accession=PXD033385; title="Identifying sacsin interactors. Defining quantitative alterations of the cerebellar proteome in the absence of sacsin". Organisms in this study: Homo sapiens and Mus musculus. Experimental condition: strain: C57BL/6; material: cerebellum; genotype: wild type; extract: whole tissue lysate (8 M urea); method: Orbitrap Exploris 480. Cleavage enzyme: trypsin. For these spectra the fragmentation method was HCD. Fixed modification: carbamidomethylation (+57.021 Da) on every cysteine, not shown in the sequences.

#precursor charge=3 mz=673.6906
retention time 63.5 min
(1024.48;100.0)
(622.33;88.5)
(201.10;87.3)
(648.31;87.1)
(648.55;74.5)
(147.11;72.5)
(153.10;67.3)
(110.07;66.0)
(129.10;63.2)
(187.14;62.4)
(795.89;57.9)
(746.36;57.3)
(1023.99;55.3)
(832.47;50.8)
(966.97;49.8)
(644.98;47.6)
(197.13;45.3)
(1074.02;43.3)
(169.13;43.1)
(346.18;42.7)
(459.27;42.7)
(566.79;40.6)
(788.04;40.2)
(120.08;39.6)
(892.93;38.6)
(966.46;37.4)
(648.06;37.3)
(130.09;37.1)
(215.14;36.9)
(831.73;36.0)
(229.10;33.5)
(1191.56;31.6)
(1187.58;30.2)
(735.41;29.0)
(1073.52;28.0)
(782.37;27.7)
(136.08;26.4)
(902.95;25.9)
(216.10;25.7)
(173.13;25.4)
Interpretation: LTVSWLKDDEPLYIGNR
Estimated probability: 90%
Intensity explained: 27%
Fragment ions: 346.18 -> y3 | 459.27 -> y4 | 622.33 -> y5 | 735.41 -> y6 | 832.47 -> y7 | 1191.56 -> y10 | 902.95 -> y15++ | 215.14 -> b2 | 1187.58 -> b10 | 197.13 -> b2-H2O | 187.14 -> a2 | 136.08 -> imm. Y